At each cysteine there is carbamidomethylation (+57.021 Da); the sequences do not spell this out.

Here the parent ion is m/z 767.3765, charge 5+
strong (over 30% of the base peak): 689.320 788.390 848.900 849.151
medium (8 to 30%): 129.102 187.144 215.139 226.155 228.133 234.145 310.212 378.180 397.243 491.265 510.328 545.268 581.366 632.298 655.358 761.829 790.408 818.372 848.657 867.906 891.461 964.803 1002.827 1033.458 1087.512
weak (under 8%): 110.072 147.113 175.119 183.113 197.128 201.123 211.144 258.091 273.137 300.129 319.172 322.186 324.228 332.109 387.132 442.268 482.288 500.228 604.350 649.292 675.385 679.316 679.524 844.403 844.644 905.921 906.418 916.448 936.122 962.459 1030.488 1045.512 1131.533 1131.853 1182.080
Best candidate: LTINPCEISGCPKPTQIIAGDRPDNHWLHYDSK
ID confidence: probable
Mods: only the fixed ones; Calculated monoisotopic mass: 3831.8461 Da; Error: +0.0 ppm; Explained intensity: 25%; Bond coverage: 10 of 32; From protein: Proteasome activator complex subunit 4 (PSME4, Q14997); Order taken from the database: L1-T2, I3-N4, P5-C6, E7-I8, S9-K13, P14-I17, A19-L28, H29-D31
Annotated peaks: y1 147.113; y2 234.145; y5 649.292; y15++ 905.921; y16++ 962.459; y20++ 1182.080; y20+++ 788.390; y25+++ 964.803; y27+++ 1045.512; b2 215.139; b4 442.268; y1-H2O 129.102; b2-H2O 197.128; b3-H2O 310.212; a2 187.144; internal PCE 387.132; H immonium 110.072; y15++ iso1 906.418

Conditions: Sample from Homo sapiens. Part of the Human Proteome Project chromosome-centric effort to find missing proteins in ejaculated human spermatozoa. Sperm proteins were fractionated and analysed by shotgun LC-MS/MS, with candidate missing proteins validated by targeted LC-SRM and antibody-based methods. Recorded for this sample: material: ejaculated spermatozoa. Digestion: trypsin. Method used for fragmentation: HCD.